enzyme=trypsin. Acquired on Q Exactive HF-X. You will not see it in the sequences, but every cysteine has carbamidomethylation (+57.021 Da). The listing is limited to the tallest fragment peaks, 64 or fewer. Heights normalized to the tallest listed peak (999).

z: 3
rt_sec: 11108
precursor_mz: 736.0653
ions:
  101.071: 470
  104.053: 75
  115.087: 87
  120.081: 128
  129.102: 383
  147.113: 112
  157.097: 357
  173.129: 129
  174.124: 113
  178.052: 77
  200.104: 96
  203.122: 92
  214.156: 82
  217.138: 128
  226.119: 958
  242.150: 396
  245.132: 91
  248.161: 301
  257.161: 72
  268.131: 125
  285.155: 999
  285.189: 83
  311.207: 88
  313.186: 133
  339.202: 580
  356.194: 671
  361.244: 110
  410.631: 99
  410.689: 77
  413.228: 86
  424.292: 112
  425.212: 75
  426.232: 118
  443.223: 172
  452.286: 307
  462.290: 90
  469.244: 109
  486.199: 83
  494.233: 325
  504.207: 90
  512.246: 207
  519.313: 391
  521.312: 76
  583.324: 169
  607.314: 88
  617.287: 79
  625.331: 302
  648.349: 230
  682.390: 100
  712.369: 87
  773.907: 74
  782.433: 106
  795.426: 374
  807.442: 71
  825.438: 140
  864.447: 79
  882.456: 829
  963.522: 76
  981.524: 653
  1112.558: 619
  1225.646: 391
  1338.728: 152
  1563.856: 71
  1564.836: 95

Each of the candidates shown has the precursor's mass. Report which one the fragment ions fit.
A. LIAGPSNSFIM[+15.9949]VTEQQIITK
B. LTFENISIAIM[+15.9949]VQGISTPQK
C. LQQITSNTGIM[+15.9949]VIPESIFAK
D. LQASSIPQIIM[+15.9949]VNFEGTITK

Answer D: LQASSIPQIIM[+15.9949]VNFEGTITK.

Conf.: firm
Explained peaks:
imm. Q 101.07
imm. M 104.05
imm. F 120.08
y1-H2O 129.10
y1 147.11
a2 214.16
b2 242.15
y2 248.16
a3 285.19
b3 313.19
y3 361.24
y4 462.29
b5-H2O 469.24
y5 519.31
y6 648.35
y7 795.43
b8-H2O 807.44
b8 825.44